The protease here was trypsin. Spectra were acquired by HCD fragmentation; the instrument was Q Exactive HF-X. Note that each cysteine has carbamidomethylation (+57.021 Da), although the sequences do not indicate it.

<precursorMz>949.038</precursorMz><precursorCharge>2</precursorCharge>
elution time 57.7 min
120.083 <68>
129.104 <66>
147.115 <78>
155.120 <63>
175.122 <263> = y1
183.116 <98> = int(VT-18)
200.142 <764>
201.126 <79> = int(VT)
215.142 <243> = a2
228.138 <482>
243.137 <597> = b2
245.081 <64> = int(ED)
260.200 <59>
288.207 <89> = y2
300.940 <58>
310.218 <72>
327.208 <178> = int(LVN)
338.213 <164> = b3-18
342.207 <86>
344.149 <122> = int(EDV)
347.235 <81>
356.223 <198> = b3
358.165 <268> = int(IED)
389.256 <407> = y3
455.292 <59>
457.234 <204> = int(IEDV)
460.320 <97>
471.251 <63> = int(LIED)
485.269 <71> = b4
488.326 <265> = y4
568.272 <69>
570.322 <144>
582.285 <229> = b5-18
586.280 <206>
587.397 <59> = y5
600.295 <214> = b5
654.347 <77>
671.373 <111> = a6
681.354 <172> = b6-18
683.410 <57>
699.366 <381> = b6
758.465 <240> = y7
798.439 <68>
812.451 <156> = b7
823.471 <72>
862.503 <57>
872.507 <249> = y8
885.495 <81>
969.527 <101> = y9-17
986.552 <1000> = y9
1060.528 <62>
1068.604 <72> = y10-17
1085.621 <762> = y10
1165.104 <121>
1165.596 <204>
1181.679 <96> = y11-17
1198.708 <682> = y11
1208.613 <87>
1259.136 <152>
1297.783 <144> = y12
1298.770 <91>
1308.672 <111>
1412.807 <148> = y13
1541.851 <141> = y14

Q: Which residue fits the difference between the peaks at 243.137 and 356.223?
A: Between the peaks lies a gap of 113.086, matching leucine or isoleucine (L/I), for which the residue mass is 113.084.

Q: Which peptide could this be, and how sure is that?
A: ELIEDVLVNNGNVVTIR, 0.99

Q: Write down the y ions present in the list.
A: y1, y2, y3, y4, y5, y7, y8, y9, y10, y11, y12, y13 and y14.

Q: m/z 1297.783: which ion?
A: The annotation at m/z 1297.783 is y12, which stands for the last 12 residues (VLVNNGNVVTIR), charge 1+.

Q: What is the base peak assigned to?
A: At m/z 986.552 the ion is y9, which denotes the last 9 residues (NNGNVVTIR), charge 1+.